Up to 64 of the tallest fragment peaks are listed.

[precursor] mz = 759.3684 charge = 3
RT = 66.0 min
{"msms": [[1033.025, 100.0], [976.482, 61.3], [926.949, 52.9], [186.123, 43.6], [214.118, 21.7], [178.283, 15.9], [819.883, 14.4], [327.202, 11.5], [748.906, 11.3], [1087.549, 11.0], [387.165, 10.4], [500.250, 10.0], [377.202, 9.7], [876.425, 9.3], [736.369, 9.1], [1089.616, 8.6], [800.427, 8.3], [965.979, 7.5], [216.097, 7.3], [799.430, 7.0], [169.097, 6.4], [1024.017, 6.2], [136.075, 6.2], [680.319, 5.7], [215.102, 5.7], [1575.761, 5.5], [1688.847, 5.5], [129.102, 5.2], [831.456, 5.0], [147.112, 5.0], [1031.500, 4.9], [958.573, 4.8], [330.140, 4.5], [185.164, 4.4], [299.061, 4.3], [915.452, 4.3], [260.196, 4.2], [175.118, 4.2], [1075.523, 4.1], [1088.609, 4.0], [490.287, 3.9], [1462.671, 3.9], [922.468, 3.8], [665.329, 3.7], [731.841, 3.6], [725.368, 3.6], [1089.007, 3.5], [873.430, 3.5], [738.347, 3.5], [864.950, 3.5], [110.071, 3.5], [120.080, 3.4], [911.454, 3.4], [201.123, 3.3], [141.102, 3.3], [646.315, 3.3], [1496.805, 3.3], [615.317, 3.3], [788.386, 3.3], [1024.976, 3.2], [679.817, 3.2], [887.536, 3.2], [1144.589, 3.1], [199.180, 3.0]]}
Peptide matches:
* VDMSDMTPAALTKDPIQEASR (confidence 90%)
Mass error: +0.4 ppm; Bonds covered: 11 of 20; Source protein: FHF complex subunit HOOK-interacting protein 1A (FHIP1A, Q05DH4); Location: 944-964; Protein's organism: Homo sapiens; Neutral mass: 2275.083 Da; Order not fixed by the main ion series: P8-L11, T12-K13, P15-S20
Explained peaks: {"748.91": "y14++", "800.43": "y7", "965.98": "y18++", "799.43": "y15++", "215.10": "b2", "1031.50": "y19++", "915.45": "y8", "175.12": "y1", "922.47": "y17++", "1089.01": "y20++", "864.95": "y16++", "1496.81": "y14", "1144.59": "y10"}

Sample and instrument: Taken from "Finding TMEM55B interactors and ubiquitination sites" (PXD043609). Sample: Homo sapiens. Enzyme: trypsin. Mass spectrometer Orbitrap Fusion Lumos, fragmentation HCD.